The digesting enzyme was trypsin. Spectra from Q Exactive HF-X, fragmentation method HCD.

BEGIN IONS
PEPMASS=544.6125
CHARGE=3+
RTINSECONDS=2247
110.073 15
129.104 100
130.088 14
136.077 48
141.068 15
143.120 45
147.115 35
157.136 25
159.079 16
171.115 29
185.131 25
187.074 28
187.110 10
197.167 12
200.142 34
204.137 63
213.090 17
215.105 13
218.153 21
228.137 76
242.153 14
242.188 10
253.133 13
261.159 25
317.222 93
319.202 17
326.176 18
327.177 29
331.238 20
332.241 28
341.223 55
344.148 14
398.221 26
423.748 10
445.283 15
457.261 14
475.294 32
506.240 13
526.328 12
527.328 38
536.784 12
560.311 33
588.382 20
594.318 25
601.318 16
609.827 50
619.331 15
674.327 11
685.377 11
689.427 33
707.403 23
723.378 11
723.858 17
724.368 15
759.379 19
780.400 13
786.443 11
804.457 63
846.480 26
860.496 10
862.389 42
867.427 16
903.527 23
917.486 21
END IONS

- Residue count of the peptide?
  It has 15 residues.

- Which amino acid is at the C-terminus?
  Lysine, written K.

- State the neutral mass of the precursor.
  1630.816 Da = 3 × (m/z − 1.00728).

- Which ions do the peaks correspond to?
  H immonium = 110.073 | y1-18 = 129.104 | y1-17 = 130.088 | Y immonium = 136.077 | y1 = 147.115 | b5-18^2+ = 253.133 | y2 = 261.159 | y4 = 445.283 | b5-17 = 506.240 | y5 = 560.311 | b6-17 = 619.331 | y6 = 723.378 | y7 = 780.400 | y8 = 867.427

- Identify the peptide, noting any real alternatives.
  QGVHTLESGYDAINK
Match probability: 99%
Another precursor seems to contribute: ADVDTLGVTAK (2+, m/z 545.30): b2 = 187.074 | y2 = 218.153 | y3 = 319.202 | y5 = 475.294 | y6 = 588.382 | y7 = 689.427 | y8 = 804.457 | y9 = 903.527